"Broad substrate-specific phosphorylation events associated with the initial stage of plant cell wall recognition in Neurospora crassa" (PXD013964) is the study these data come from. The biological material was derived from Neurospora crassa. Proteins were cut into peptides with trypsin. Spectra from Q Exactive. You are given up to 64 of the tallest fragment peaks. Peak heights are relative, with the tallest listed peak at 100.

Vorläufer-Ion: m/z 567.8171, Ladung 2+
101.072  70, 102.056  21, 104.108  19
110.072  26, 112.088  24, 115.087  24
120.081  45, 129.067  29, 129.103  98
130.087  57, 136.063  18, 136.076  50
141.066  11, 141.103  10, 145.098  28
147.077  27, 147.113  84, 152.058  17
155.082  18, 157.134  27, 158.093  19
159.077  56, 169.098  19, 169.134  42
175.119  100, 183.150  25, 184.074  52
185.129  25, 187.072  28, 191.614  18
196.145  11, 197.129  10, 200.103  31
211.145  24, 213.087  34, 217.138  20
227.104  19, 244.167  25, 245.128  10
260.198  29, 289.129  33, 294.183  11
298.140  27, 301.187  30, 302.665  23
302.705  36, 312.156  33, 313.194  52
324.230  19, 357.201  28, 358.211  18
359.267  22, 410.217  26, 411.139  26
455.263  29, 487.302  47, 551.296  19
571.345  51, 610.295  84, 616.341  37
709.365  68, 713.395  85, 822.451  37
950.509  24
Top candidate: IAQLVGQSYR, 0.99
Elemental formula: C50H83N15O15
Monoisotopic mass: 1133.6193 Da
Explained intensity: 24%
Cleavages seen: 5 of 9
From protein: Eukaryotic translation initiation factor 3 subunit K (NCU09707, Q7S2R9)
Species: Neurospora crassa
Observed mass: 1133.620 Da
Residues the ladder does not order: I1-A2, G6-Y9
Marked peaks:
101.072  70 <Q immonium>, 102.056  21 <unassigned>, 104.108  19 <unassigned>
110.072  26 <unassigned>, 112.088  24 <R-NH3 immonium>, 115.087  24 <unassigned>
120.081  45 <unassigned>, 129.067  29 <unassigned>, 129.103  98 <unassigned>
130.087  57 <unassigned>, 136.063  18 <unassigned>, 136.076  50 <Y immonium>
141.066  11 <unassigned>, 141.103  10 <unassigned>, 145.098  28 <unassigned>
147.077  27 <unassigned>, 147.113  84 <unassigned>, 152.058  17 <unassigned>
155.082  18 <unassigned>, 157.134  27 <a2>, 158.093  19 <y1-NH3>
159.077  56 <unassigned>, 169.098  19 <unassigned>, 169.134  42 <unassigned>
175.119  100 <y1>, 183.150  25 <unassigned>, 184.074  52 <unassigned>
185.129  25 <b2>, 187.072  28 <unassigned>, 191.614  18 <unassigned>
196.145  11 <unassigned>, 197.129  10 <unassigned>, 200.103  31 <unassigned>
211.145  24 <unassigned>, 213.087  34 <unassigned>, 217.138  20 <unassigned>
227.104  19 <unassigned>, 244.167  25 <unassigned>, 245.128  10 <unassigned>
260.198  29 <unassigned>, 289.129  33 <unassigned>, 294.183  11 <unassigned>
298.140  27 <unassigned>, 301.187  30 <unassigned>, 302.665  23 <unassigned>
302.705  36 <unassigned>, 312.156  33 <unassigned>, 313.194  52 <unassigned>
324.230  19 <unassigned>, 357.201  28 <unassigned>, 358.211  18 <unassigned>
359.267  22 <unassigned>, 410.217  26 <unassigned>, 411.139  26 <unassigned>
455.263  29 <unassigned>, 487.302  47 <unassigned>, 551.296  19 <unassigned>
571.345  51 <unassigned>, 610.295  84 <y5>, 616.341  37 <unassigned>
709.365  68 <y6>, 713.395  85 <unassigned>, 822.451  37 <y7>
950.509  24 <y8>